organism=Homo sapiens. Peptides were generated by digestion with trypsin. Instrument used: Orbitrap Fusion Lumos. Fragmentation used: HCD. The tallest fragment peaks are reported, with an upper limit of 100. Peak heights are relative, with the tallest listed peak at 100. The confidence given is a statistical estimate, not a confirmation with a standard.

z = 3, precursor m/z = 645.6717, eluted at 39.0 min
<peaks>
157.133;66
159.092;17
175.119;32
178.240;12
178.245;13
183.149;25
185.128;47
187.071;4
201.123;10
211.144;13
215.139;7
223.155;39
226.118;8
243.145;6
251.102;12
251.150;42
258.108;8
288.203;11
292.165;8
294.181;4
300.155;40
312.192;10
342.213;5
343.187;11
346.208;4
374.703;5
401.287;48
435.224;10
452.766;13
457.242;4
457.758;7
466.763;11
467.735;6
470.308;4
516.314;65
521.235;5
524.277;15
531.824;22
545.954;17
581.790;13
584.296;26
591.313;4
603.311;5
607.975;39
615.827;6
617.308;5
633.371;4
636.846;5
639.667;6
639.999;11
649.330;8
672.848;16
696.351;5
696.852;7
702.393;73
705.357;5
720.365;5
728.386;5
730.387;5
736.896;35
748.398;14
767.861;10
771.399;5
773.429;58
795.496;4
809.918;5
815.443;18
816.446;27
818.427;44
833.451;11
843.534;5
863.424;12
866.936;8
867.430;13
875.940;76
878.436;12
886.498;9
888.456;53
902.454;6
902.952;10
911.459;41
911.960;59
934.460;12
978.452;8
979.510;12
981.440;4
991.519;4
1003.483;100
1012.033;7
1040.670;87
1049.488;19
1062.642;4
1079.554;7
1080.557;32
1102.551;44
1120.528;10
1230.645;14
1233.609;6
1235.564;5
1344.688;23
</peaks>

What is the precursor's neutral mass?
With 1.00728 as the proton mass, (m/z − 1.00728) × 3 = 1933.993 Da.

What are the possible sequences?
{"LADYKNKVDDAWDLLR": "confident, 99%"}

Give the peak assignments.
157.133: a2
159.092: immonium W
175.119: y1
185.128: b2
187.071: int. AD
243.145: int. KN
288.203: y2
292.165: int. YK
300.155: b3
342.213: int. NKV
343.187: y5-NH3^2+
401.287: y3
457.242: int. NKVD
457.758: b8-H2O^2+
466.763: b8^2+
470.308: int. KNKV
516.314: y4
521.235: int. DYKN
524.277: b9^2+
545.954: y13^3+
581.790: b10^2+
584.296: y14^3+
591.313: b5
607.975: y15^3+
615.827: y10^2+
617.308: b11^2+
639.667: prec-H2O^3+
639.999: prec-NH3^3+
672.848: y11^2+
702.393: y5
705.357: b6
728.386: y12-NH3^2+
736.896: y12^2+
767.861: b13^2+
773.429: y6
809.918: y13-NH3^2+
815.443: b7-H2O
818.427: y13^2+
833.451: b7
866.936: y14-H2O^2+
867.430: y14-NH3^2+
875.940: y14^2+
888.456: y7
902.454: y15-H2O^2+
902.952: y15-NH3^2+
911.459: y15^2+
911.960: y15^2+ isotope
1003.483: y8
1102.551: y9
1230.645: y10
1233.609: b11
1344.688: y11